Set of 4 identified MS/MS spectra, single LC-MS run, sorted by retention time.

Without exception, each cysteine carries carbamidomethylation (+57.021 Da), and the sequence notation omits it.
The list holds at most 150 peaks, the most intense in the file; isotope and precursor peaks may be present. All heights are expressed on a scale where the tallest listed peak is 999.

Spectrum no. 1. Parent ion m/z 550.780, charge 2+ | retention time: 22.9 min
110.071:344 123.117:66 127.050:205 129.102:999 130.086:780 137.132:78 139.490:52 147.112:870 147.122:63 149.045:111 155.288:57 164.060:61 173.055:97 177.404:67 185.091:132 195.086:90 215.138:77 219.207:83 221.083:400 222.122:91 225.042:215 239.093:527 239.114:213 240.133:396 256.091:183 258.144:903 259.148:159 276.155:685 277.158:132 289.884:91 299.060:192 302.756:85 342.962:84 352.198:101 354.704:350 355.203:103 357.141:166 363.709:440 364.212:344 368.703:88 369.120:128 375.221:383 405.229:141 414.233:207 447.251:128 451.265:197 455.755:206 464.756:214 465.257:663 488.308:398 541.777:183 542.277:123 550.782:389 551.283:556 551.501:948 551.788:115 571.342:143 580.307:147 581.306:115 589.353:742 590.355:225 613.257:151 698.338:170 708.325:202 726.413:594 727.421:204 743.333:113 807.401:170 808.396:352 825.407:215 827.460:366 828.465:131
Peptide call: GDTTHTLVEK (confidence 99%)
Peak identities: 110.071: H immonium, 129.102: y1-H2O, 130.086: y1-NH3, 147.112: y1, 173.055: b2, 215.138: int TL, 239.114: int TH, 256.091: b3-H2O, 258.144: y2-H2O, 259.148: y2-H2O 13C, 276.155: y2, 277.158: y2 13C, 352.198: int HTL, 354.704: y6-H2O++, 355.203: y6-H2O++ 13C, 357.141: b4-H2O, 363.709: y6++, 364.212: y6++ 13C, 375.221: y3, 405.229: y7-H2O++, 414.233: y7++, 451.265: int HTLV, 455.755: y8-H2O++, 464.756: y8++, 488.308: y4, 541.777: p-H2O++, 542.277: p-H2O++ 13C, 550.782: p++, 571.342: y5-H2O, 589.353: y5, 590.355: y5 13C, 613.257: b6, 708.325: b7-H2O, 726.413: y6, 727.421: y6 13C, 807.401: b8-H2O, 825.407: b8, 827.460: y7, 828.465: y7 13C

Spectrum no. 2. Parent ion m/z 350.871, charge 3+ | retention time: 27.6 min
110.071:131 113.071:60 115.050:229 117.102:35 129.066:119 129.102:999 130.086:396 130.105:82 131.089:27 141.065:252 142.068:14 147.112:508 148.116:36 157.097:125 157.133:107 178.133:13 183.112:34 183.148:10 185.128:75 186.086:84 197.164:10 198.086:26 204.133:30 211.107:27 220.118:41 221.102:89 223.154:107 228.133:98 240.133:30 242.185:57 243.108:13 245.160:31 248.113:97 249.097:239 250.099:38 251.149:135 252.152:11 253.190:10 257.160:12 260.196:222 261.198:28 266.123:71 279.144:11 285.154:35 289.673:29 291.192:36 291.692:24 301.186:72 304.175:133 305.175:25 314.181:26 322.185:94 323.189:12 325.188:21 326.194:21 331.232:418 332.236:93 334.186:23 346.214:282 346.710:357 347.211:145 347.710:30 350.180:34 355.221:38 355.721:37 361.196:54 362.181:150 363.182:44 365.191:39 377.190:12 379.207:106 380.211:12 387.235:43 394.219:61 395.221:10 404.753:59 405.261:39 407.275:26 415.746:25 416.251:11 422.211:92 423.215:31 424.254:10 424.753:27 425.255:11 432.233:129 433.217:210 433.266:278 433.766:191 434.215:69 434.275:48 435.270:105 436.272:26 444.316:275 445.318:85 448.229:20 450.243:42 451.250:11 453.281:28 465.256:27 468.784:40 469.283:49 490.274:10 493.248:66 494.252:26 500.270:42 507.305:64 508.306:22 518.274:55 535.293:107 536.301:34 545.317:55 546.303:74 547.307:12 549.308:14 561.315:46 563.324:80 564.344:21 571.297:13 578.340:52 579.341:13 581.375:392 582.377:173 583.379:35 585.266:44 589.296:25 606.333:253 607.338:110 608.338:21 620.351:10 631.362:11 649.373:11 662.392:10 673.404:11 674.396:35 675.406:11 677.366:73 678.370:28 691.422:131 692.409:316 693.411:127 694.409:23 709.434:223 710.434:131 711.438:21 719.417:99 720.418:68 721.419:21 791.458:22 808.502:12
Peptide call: GGAGVQHIALK (confidence 99%)
Peak identities: 110.071: H immonium, 115.050: b2, 129.102: y1-H2O, 130.086: y1-NH3, 130.105: y1-H2O 13C, 131.089: y1-NH3 13C, 147.112: y1, 148.116: y1 13C, 186.086: b3, 228.133: int AGV, 242.185: y2-H2O, 243.108: b4, 260.196: y2, 261.198: y2 13C, 285.154: int GVQ, 291.192: y5++, 291.692: y5++ 13C, 322.185: int HIA, 323.189: int HIA 13C, 331.232: y3, 332.236: y3 13C, 346.710: y6-NH3++, 347.211: y6-NH3++ 13C, 347.710: y6-NH3++ 13C2, 355.221: y6++, 365.191: int VQH, 379.207: int QHI, 380.211: int QHI 13C, 404.753: y7++, 422.211: int GVQH, 423.215: int GVQH 13C, 424.753: y8-NH3++, 425.255: y8-NH3++ 13C, 433.266: y8++, 433.766: y8++ 13C, 435.270: int HIAL, 436.272: int HIAL 13C, 444.316: y4, 445.318: y4 13C, 450.243: int QHIA, 451.250: int QHIA 13C, 468.784: y9++, 564.344: y5-NH3, 581.375: y5, 582.377: y5 13C, 583.379: y5 13C2, 692.409: y6-NH3, 693.411: y6-NH3 13C, 694.409: y6-NH3 13C2, 709.434: y6, 710.434: y6 13C, 711.438: y6 13C2, 808.502: y7

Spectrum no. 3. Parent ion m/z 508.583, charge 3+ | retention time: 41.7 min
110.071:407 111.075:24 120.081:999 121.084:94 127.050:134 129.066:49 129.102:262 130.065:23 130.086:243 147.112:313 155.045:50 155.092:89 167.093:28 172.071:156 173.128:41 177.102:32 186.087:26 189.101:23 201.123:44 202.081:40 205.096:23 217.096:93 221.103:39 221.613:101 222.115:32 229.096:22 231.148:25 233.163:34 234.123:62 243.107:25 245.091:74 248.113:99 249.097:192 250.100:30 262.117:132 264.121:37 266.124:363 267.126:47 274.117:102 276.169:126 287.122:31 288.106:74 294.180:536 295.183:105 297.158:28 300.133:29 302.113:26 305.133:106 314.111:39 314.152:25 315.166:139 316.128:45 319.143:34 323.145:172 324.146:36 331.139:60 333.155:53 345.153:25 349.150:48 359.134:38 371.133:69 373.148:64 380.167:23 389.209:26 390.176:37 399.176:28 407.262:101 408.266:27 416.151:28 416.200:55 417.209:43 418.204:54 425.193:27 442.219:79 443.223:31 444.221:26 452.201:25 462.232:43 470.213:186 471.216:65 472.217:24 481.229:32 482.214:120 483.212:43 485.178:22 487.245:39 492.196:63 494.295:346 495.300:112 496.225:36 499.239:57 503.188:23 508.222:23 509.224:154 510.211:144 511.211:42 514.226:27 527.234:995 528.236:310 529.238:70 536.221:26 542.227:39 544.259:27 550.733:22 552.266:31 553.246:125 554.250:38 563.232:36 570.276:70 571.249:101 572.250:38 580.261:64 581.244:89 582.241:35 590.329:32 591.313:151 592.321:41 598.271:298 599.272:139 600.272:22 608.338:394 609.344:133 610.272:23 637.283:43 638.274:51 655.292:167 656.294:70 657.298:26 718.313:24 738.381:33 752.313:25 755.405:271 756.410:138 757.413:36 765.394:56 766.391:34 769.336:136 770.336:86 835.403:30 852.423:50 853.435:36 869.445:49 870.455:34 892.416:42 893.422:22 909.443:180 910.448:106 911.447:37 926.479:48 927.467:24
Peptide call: HQGFGAGNFNSLFK (confidence 99%)
Peak identities: 110.071: H immonium, 111.075: H immonium 13C, 120.081: F immonium, 121.084: F immonium 13C, 129.066: int GA, 129.102: y1-H2O, 130.086: y1-NH3, 147.112: y1, 172.071: int GN, 173.128: int SL-CO, 177.102: int GF-CO, 186.087: int QG, 201.123: int SL, 202.081: int NS, 205.096: int GF, 234.123: int NF-CO, 243.107: int AGN, 248.113: b2-H2O, 249.097: b2-NH3, 250.100: b2-NH3 13C, 262.117: int NF, 264.121: b5++, 266.124: b2, 267.126: b2 13C, 276.169: y2-H2O, 294.180: y2, 295.183: y2 13C, 305.133: b3-H2O, 315.166: int NSL, 319.143: b7-H2O++, 323.145: b3, 324.146: b3 13C, 331.139: int FNS-H2O, 333.155: int QGF, 349.150: int FNS, 390.176: int QGFG, 407.262: y3, 408.266: y3 13C, 442.219: a4, 443.223: a4 13C, 452.201: b4-H2O, 462.232: int FNSL, 470.213: b4, 471.216: b4 13C, 472.217: b4 13C2, 494.295: y4, 495.300: y4 13C, 499.239: a5, 510.211: b5-NH3, 511.211: b5-NH3 13C, 527.234: b5, 528.236: b5 13C, 529.238: b5 13C2, 550.733: b11-NH3++, 570.276: a6, 580.261: b6-H2O, 581.244: b6-NH3, 590.329: y5-H2O, 591.313: y5-NH3, 592.321: y5-NH3 13C, 598.271: b6, 599.272: b6 13C, 600.272: b6 13C2, 608.338: y5, 609.344: y5 13C, 637.283: b7-H2O, 655.292: b7, 656.294: b7 13C, 657.298: b7 13C2, 738.381: y6-NH3, 752.313: b8-NH3, 755.405: y6, 756.410: y6 13C, 757.413: y6 13C2, 769.336: b8, 770.336: b8 13C, 852.423: y7-NH3, 869.445: y7, 870.455: y7 13C, 909.443: y8-NH3, 910.448: y8-NH3 13C, 911.447: y8-NH3 13C2

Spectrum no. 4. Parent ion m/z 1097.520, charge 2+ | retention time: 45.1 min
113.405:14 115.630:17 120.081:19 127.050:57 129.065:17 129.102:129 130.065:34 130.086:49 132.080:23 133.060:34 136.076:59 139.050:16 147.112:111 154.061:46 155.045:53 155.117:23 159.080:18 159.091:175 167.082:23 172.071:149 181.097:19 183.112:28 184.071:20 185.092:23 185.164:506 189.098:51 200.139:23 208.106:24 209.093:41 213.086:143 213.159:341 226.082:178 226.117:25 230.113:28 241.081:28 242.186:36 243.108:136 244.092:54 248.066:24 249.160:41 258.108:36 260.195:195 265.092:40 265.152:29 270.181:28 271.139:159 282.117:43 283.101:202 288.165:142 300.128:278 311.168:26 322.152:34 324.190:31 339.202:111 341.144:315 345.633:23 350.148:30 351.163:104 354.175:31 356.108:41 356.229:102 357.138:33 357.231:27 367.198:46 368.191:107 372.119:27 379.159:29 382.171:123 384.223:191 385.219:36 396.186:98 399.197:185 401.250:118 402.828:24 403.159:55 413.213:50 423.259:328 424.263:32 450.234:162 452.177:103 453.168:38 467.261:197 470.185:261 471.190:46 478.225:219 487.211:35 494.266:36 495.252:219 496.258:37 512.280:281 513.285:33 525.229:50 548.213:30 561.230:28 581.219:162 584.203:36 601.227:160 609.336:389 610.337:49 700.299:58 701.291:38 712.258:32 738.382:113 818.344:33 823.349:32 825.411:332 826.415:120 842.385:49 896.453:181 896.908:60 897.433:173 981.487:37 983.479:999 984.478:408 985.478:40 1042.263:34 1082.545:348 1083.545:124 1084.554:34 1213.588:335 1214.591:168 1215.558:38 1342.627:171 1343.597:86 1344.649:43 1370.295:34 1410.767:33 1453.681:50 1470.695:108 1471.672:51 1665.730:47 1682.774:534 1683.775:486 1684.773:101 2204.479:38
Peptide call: IVGNQPDQEMVSASEWYLK (confidence 99%)
Peak identities: 129.102: y1-H2O, 130.086: y1-NH3, 136.076: Y immonium, 147.112: y1, 159.091: W immonium, 172.071: int GN, 185.092: int PD-CO, 185.164: a2, 213.086: int PD, 213.159: b2, 226.117: int QP, 230.113: int QE-CO, 242.186: a3, 243.108: int NQ, 244.092: int DQ, 258.108: int QE, 260.195: y2, 270.181: b3, 271.139: int VGN, 300.128: int GNQ, 322.152: int WY-CO, 341.144: int QPD, 350.148: int WY, 356.229: a4, 357.231: a4 13C, 367.198: b4-NH3, 384.223: b4, 399.197: int VGNQ, 403.159: int SEW, 423.259: y3, 424.263: y3 13C, 470.185: int PDQE, 471.190: int PDQE 13C, 494.266: b5-H2O, 495.252: b5-NH3, 496.258: b5-NH3 13C, 512.280: b5, 513.285: b5 13C, 601.227: int PDQEM, 609.336: b6, 610.337: b6 13C, 700.299: int PDQEMV, 738.382: y5, 825.411: y6, 826.415: y6 13C, 896.453: y7, 896.908: y15-H2O++, 983.479: y8, 984.478: y8 13C, 985.478: y8 13C2, 1082.545: y9, 1083.545: y9 13C, 1084.554: y9 13C2, 1213.588: y10, 1214.591: y10 13C, 1342.627: y11, 1470.695: y12, 1665.730: y14-NH3, 1682.774: y14, 1683.775: y14 13C, 1684.773: y14 13C2

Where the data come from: Species of origin: Homo sapiens. The fragmentation method was HCD.